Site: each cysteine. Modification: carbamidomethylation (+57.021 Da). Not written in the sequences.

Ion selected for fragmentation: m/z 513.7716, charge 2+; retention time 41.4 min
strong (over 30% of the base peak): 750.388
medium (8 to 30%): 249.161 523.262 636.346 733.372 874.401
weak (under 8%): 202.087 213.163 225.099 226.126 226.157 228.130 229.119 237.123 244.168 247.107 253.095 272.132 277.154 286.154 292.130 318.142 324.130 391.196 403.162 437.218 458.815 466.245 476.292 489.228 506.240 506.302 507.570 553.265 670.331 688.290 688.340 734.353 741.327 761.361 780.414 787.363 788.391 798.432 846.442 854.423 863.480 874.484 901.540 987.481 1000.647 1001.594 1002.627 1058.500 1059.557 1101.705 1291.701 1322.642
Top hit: YINIGYQR
Confidence: 0.99
PTMs: none
Calculated mass: 1025.5294 Da
Error: -0.8 ppm
Observed mass: 1025.529 Da
Fragment matches:
466.245,y(3)
523.262,y(4)
636.346,y(5)
750.388,y(6)
863.480,y(7)
277.154,b(2)
391.196,b(3)
286.154,y(2)-NH3
506.240,y(4)-NH3
846.442,y(7)-NH3
249.161,a(2)
292.130,YQ internal

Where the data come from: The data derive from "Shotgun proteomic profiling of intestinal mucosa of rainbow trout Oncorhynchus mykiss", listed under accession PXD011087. Taxonomy: Oncorhynchus mykiss. Experimental condition: material: posterior intestinal mucosa; treatment: mock exposure (sterile tryptic soya broth); time: 3 days post exposure; extract: FASP tryptic digest. Proteins were subjected to digestion with trypsin. The peptides were measured on TripleTOF 5600.